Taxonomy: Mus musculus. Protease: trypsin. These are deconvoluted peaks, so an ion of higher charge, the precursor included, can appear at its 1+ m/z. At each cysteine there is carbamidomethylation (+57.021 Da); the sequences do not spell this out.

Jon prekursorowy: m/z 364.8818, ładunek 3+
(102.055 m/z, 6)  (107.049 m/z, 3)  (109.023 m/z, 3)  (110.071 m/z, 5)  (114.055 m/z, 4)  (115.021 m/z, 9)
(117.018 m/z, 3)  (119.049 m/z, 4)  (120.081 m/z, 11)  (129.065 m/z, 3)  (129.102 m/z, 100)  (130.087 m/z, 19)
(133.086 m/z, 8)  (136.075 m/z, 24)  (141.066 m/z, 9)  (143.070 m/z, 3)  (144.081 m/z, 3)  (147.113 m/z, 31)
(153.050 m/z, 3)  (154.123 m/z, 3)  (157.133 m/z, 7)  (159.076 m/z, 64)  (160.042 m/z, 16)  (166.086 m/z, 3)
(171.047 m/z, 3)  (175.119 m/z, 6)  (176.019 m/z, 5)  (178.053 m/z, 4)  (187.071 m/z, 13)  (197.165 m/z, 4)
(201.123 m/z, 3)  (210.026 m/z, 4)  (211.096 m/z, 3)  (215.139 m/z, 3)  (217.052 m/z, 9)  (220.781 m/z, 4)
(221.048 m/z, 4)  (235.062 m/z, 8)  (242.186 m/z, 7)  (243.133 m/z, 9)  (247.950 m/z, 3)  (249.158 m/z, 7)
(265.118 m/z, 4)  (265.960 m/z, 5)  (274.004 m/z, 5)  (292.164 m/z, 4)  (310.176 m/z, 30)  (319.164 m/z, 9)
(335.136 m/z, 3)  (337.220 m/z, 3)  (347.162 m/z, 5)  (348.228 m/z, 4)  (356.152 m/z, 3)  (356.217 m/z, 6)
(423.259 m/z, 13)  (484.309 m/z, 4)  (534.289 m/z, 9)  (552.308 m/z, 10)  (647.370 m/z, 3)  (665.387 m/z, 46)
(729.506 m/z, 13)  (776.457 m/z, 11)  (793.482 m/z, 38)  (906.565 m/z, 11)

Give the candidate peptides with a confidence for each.
- DALKLELYK (99%)

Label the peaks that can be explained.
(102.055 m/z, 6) [Imm-E]  (107.049 m/z, 3) [none]  (109.023 m/z, 3) [none]  (110.071 m/z, 5) [none]  (114.055 m/z, 4) [none]  (115.021 m/z, 9) [none]
(117.018 m/z, 3) [none]  (119.049 m/z, 4) [none]  (120.081 m/z, 11) [none]  (129.065 m/z, 3) [none]  (129.102 m/z, 100) [y1-H2O+]  (130.087 m/z, 19) [y1-NH3+]
(133.086 m/z, 8) [none]  (136.075 m/z, 24) [Imm-Y]  (141.066 m/z, 9) [none]  (143.070 m/z, 3) [none]  (144.081 m/z, 3) [none]  (147.113 m/z, 31) [y1+]
(153.050 m/z, 3) [none]  (154.123 m/z, 3) [none]  (157.133 m/z, 7) [none]  (159.076 m/z, 64) [a2+]  (160.042 m/z, 16) [none]  (166.086 m/z, 3) [none]
(171.047 m/z, 3) [none]  (175.119 m/z, 6) [none]  (176.019 m/z, 5) [none]  (178.053 m/z, 4) [none]  (187.071 m/z, 13) [b2+]  (197.165 m/z, 4) [none]
(201.123 m/z, 3) [none]  (210.026 m/z, 4) [none]  (211.096 m/z, 3) [none]  (215.139 m/z, 3) [internal-LE-CO]  (217.052 m/z, 9) [none]  (220.781 m/z, 4) [none]
(221.048 m/z, 4) [none]  (235.062 m/z, 8) [none]  (242.186 m/z, 7) [internal-LK]  (243.133 m/z, 9) [internal-LE]  (247.950 m/z, 3) [none]  (249.158 m/z, 7) [none]
(265.118 m/z, 4) [none]  (265.960 m/z, 5) [none]  (274.004 m/z, 5) [none]  (292.164 m/z, 4) [y2-H2O+]  (310.176 m/z, 30) [y2+]  (319.164 m/z, 9) [none]
(335.136 m/z, 3) [none]  (337.220 m/z, 3) [none]  (347.162 m/z, 5) [none]  (348.228 m/z, 4) [none]  (356.152 m/z, 3) [none]  (356.217 m/z, 6) [internal-LEL]
(423.259 m/z, 13) [y3+]  (484.309 m/z, 4) [internal-LKLE]  (534.289 m/z, 9) [y4-H2O+]  (552.308 m/z, 10) [y4+]  (647.370 m/z, 3) [y5-H2O+]  (665.387 m/z, 46) [y5+]
(729.506 m/z, 13) [none]  (776.457 m/z, 11) [y6-NH3+]  (793.482 m/z, 38) [y6+]  (906.565 m/z, 11) [y7+]

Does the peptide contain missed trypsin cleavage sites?
The chain stayed uncut after K4, which makes 1.

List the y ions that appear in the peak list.
y1, y2, y3, y4, y5, y6 and y7.